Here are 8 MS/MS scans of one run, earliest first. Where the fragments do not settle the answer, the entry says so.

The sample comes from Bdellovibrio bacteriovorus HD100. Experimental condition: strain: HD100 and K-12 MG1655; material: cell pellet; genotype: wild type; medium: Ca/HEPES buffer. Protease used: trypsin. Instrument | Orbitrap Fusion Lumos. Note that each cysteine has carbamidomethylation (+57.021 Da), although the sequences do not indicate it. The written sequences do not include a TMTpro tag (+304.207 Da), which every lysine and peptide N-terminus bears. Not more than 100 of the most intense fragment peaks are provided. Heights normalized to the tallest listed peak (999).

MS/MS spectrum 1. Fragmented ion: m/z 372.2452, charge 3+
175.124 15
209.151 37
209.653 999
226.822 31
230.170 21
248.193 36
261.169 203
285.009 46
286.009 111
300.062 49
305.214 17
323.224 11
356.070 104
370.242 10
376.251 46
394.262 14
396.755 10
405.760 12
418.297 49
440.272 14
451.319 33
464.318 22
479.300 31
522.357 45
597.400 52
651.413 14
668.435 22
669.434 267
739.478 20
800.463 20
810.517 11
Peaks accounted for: no ion series assigned
Interpretation: unidentified

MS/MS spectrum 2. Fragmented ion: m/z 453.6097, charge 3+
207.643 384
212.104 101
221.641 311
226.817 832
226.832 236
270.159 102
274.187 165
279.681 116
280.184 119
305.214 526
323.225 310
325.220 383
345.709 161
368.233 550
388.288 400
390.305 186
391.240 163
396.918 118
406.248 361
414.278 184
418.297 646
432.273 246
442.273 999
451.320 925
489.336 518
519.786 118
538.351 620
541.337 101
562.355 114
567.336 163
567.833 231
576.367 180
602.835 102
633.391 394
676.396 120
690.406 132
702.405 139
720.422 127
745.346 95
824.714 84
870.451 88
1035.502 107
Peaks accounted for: 451.320: y1+ | 538.351: y2+ | 418.297: b1+ | 489.336: b2+ | 576.367: b3+ | 633.391: b4+ | 720.422: b5+ | 702.405: b5-H2O+ | 390.305: a1+ | 305.214: tag ion
Interpretation: IASGSTSK (very strong, 99%)
Precursor error: +0.8 ppm
Bond coverage: 7 of 7
Protein match: DNA polymerase III subunit gamma/tau (dnaX, Q6MH32)

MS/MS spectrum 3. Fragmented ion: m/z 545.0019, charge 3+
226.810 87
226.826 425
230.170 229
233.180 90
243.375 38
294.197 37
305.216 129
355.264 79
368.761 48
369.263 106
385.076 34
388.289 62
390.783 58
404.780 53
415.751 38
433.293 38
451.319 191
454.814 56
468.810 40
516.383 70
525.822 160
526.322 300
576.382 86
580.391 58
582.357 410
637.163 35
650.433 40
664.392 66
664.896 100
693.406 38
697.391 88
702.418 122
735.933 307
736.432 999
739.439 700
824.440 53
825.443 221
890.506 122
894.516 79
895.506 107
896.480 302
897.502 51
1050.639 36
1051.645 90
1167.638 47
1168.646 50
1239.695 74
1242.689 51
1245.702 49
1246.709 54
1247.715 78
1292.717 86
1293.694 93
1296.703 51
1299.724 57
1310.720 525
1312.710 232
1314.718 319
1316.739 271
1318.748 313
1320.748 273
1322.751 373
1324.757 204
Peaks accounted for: 451.319: y1+ | 582.357: y2+ | 697.391: y3+ | 825.443: y5+ | 896.480: y6+ | 369.263: b1++ | 404.780: b2++ | 433.293: b3++ | 468.810: b4++ | 1051.645: b5+ | 526.322: b5++ | 305.216: tag ion
Interpretation: KAGADMK (very strong, 99%)
Precursor error: -0.7 ppm
Bond coverage: 6 of 6
Protein match: Disulfide interchange protein (Bd0789, Q6MPQ8)

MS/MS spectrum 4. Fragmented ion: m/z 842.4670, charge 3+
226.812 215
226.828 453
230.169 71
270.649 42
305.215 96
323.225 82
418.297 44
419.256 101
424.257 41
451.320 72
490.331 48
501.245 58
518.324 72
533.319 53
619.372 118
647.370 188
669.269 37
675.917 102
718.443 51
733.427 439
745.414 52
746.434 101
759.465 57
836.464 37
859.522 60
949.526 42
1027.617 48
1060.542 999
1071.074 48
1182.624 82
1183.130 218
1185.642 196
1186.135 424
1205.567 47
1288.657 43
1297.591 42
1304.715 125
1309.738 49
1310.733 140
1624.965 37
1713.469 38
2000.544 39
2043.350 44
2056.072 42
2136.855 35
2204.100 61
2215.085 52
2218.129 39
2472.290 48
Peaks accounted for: 501.245: y3+ | 1060.542: y8+ | 1288.657: y10+ | 419.256: b1+ | 518.324: b2+ | 647.370: b3+ | 619.372: b6++ | 675.917: b7++ | 733.427: b8++ | 490.331: a2+ | 836.464: precursor-H2O+++ | 718.443: GKID internal | 305.215: tag ion
Interpretation: NVETGKIDPTFTIYYR (strong, 90%)
Precursor error: -1.2 ppm
Bond coverage: 7 of 15
Protein match: Uncharacterized protein (Bd3440, Q6MHU6)

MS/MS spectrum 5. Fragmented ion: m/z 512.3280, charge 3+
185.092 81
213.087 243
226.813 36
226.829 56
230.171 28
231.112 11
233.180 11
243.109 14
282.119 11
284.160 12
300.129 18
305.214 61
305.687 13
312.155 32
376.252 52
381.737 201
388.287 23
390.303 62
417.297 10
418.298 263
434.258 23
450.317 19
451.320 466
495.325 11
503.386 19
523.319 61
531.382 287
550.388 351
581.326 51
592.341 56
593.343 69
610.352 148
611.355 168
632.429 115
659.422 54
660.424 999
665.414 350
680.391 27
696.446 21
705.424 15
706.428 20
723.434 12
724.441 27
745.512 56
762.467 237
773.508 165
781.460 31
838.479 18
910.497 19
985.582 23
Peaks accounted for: 451.320: y1+ | 550.388: y2+ | 665.414: y3+ | 762.467: y4+ | 381.737: y4++ | 418.298: b1+ | 531.382: b2+ | 660.424: b3+ | 773.508: b4+ | 985.582: b6+ | 390.303: a1+ | 503.386: a2+ | 632.429: a3+ | 745.512: a4+ | 185.092: PD-CO internal | 213.087: PD internal | 312.155: PDV internal | 305.214: tag ion
Interpretation: LLEIPDVK (very strong, 99%)
Precursor error: -0.4 ppm
Bond coverage: 7 of 7
Protein match: Cysteine desulfurase (csdB, Q6MRA3)

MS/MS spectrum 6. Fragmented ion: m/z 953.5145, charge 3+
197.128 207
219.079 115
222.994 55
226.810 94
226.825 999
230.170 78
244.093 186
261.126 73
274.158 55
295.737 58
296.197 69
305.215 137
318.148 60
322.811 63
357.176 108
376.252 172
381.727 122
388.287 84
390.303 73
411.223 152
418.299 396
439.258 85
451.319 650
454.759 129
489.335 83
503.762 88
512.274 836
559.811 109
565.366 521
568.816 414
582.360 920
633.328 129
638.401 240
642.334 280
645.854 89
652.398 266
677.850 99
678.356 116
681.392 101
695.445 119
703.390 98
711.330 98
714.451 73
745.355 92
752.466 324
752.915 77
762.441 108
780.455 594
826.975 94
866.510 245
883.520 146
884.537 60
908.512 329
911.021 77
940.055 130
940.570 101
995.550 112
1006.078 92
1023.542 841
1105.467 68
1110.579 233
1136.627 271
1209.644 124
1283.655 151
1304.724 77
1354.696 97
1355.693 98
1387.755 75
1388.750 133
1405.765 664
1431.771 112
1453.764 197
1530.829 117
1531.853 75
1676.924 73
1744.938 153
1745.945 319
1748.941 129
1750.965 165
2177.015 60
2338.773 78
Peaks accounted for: 451.319: y1+ | 582.360: y2+ | 695.445: y3+ | 752.466: y4+ | 866.510: y5+ | 995.550: y6+ | 1110.579: y7+ | 1209.644: y8+ | 1405.765: y10+ | 703.390: y10++ | 752.915: y11++ | 418.299: b1+ | 565.366: b2+ | 652.398: b3+ | 780.455: b4+ | 908.512: b5+ | 1023.542: b6+ | 1136.627: b7+ | 1283.655: b8+ | 1354.696: b9+ | 1453.764: b10+ | 1748.941: b13+ | 645.854: y9-H2O++ | 1387.755: y10-H2O+ | 1388.750: y10-NH3+ | 762.441: b4-H2O+ | 390.303: a1+ | 197.128: VP internal | 219.079: M[+15.9949]A internal | 244.093: QD internal | 261.126: LM[+15.9949] internal | 296.197: VPV internal | 318.148: M[+15.9949]AV internal | 357.176: QDL internal | 411.223: PVVD internal | 305.215: tag ion | 1355.693: b9+ M+1
Interpretation: IFSQQDLM[+15.9949]AVPVVDENGIMK (very strong, 99%)
Precursor error: +0.1 ppm
Bond coverage: 18 of 19
Protein match: Magnesium transporter MgtE (mgtE, Q6MK67)

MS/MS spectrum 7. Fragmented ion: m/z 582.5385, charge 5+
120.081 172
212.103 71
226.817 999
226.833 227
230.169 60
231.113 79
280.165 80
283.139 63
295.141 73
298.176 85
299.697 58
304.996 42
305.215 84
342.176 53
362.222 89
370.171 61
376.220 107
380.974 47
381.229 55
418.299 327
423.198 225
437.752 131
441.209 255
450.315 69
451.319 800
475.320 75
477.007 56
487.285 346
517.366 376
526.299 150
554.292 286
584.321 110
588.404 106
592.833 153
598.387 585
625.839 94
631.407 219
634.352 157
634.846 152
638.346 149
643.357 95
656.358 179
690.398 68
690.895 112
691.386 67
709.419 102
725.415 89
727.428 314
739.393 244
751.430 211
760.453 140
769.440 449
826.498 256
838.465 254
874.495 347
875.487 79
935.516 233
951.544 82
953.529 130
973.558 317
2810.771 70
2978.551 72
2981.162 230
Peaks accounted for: 451.319: y1+ | 598.387: y2+ | 299.697: y2++ | 727.428: y3+ | 826.498: y4+ | 690.398: y11++ | 418.299: b1+ | 517.366: b2+ | 631.407: b3+ | 760.453: b4+ | 874.495: b5+ | 973.558: b6+ | 709.419: y3-H2O+ | 283.139: PAGG internal | 342.176: NVQ internal | 370.171: PAGGS internal | 441.209: PAGGSA internal | 120.081: Imm-F | 305.215: tag ion | 690.895: y11++ M+1
Interpretation: LVNENVQTTLIPAGGSAIVEFK (very strong, 99%)
Precursor error: -0.2 ppm
Bond coverage: 11 of 21
Protein match: Copper-containing nitrite reductase (Bd2608, Q6MK08)

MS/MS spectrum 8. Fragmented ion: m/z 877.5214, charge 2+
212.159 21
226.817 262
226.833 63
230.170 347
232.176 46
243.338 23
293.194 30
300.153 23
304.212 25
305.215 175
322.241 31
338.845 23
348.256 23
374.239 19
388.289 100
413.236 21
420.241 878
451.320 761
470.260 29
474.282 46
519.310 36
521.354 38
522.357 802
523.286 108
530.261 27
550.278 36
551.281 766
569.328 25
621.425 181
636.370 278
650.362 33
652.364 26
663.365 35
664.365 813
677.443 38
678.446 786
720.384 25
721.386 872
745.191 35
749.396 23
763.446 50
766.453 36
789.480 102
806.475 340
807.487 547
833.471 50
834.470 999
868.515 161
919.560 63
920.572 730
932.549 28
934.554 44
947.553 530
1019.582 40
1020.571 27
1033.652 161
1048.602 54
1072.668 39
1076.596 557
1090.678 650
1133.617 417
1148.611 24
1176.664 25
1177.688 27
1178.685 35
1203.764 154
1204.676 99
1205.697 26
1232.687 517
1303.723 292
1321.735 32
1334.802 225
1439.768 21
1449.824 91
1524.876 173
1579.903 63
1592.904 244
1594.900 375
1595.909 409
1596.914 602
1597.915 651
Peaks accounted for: 451.320: y1+ | 522.357: y2+ | 621.425: y3+ | 678.446: y4+ | 807.487: y5+ | 920.572: y6+ | 1033.652: y7+ | 1090.678: y8+ | 1203.764: y9+ | 1334.802: y10+ | 420.241: b1+ | 551.281: b2+ | 664.365: b3+ | 721.386: b4+ | 834.470: b5+ | 947.553: b6+ | 1076.596: b7+ | 1133.617: b8+ | 1232.687: b9+ | 1303.723: b10+ | 789.480: y5-H2O+ | 1072.668: y8-H2O+ | 523.286: a2+ | 636.370: a3+ | 806.475: a5+ | 919.560: a6+ | 1048.602: a7+ | 868.515: precursor-H2O++ | 300.153: LEG internal | 413.236: GILE internal | 305.215: tag ion
Interpretation: DMIGILEGVAK (very strong, 99%)
Precursor error: -1.3 ppm
Bond coverage: 10 of 10
Protein match: Chaperonin GroEL (groEL, Q6MRI1)